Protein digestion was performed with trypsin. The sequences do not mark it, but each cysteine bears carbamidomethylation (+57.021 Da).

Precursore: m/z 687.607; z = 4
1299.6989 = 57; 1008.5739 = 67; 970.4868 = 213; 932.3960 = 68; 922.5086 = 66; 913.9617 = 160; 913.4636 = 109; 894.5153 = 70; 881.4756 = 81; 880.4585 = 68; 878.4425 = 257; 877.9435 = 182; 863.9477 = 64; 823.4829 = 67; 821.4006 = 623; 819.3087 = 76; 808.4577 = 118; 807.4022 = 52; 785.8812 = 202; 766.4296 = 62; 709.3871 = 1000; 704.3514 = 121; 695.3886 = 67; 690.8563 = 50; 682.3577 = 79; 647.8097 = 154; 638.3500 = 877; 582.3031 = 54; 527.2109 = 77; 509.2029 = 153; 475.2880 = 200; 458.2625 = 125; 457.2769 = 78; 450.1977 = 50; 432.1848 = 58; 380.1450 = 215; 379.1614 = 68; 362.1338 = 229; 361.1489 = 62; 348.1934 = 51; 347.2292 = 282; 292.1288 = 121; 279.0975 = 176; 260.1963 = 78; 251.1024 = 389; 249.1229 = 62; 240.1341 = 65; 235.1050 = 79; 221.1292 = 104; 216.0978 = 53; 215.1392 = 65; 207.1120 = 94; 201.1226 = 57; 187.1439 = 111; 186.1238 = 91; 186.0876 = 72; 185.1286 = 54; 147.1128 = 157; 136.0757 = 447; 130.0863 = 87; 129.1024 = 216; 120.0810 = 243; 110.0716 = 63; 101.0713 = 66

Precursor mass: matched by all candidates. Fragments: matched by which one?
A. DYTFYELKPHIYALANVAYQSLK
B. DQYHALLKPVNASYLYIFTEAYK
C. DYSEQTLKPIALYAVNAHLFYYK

DYTFYELKPHIYALANVAYQSLK, candidate A.

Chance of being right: 0.99
Fragment matches: imm. Q 101.0713, imm. H 110.0716, imm. F 120.0810, y1-H2O 129.1024, y1-NH3 130.0863, imm. Y 136.0757, y1 147.1128, AL internal 185.1286, AN internal 186.0876, SL internal 201.1226, QS internal 216.0978, TF-CO internal 221.1292, TF internal 249.1229, a2 251.1024, y2 260.1963, b2 279.0975, YQ internal 292.1288, y3 347.2292, IYA internal 348.1934, YQS-H2O internal 361.1489, b3-H2O 362.1338, YQS internal 379.1614, b3 380.1450, AYQS internal 450.1977, y4-H2O 457.2769, y4-NH3 458.2625, y4 475.2880, b4-H2O 509.2029, b4 527.2109, PHIYA internal 582.3031, y5 638.3500, b10^2 647.8097, PHIYAL internal 695.3886, b11^2 704.3514, y6 709.3871, b12^2 785.8812, y7 808.4577, b13^2 821.4006, b14^2 877.9435, b14^2 iso1 878.4425, b15^2 913.4636, b15^2 iso1 913.9617, b7 932.3960, b16^2 970.4868